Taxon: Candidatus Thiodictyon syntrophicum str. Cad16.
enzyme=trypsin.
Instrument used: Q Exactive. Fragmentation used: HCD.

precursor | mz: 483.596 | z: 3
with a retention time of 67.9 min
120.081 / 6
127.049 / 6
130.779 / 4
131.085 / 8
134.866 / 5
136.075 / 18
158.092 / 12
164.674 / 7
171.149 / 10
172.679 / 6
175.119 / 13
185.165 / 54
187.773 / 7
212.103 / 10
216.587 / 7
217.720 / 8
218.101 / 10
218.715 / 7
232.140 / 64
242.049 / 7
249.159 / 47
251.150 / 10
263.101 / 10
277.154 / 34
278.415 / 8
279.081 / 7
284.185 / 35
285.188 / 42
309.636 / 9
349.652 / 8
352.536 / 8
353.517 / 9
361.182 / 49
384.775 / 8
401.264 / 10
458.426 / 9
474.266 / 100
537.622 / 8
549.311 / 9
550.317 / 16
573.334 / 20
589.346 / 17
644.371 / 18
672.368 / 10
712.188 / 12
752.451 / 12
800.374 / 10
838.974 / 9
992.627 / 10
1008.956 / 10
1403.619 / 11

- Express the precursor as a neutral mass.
  M = (m/z − 1.00728) × 3 = 1447.766 Da.

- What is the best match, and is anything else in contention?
  LYIAGTADAVLEGR [99%]

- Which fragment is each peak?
  - 175.119: y1
- 232.140: y2
- 361.182: y3
- 474.266: y4
- 573.334: y5
- 644.371: y6
- 277.154: b2
- 158.092: y1-NH3
- 672.368: b7-H2O
- 249.159: a2
- 136.075: imm Y

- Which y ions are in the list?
  y1, y2, y3, y4, y5 and y6.